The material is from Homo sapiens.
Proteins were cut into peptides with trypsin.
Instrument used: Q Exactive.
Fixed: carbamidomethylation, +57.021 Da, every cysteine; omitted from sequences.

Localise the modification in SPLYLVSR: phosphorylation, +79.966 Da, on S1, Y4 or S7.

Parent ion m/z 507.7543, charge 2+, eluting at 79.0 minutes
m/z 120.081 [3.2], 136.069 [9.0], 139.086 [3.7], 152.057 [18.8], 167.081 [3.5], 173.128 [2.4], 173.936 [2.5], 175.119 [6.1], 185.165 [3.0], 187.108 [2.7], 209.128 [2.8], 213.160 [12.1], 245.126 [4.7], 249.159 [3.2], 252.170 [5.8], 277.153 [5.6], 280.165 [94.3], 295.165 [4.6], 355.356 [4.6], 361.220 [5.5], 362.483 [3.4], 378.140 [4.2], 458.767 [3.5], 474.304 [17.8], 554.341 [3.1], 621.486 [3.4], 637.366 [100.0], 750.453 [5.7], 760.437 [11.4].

The residue carrying it is S1: S[+79.9663]PLYLVSR. b3 at 378.140, y5 at 637.366 and y6 at 750.453: consistent with S1, not with Y4. What is seen for y4 at 474.304, y5 at 637.366 and y6 at 750.453 fits S1 and does not fit S7.

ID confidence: firm
Fragment ions: 637.366 (y5), 280.165 (b3-H3PO4), 474.304 (y4), 213.160 (int. LV), 175.119 (y1), 750.453 (y6), 277.153 (int. LY), 361.220 (y3), 245.126 (y2-NH3), 378.140 (b3), 458.767 (precursor-H3PO4^2), 167.081 (b2-H3PO4), 249.159 (int. LY-CO), 185.165 (int. LV-CO), 187.108 (int. VS)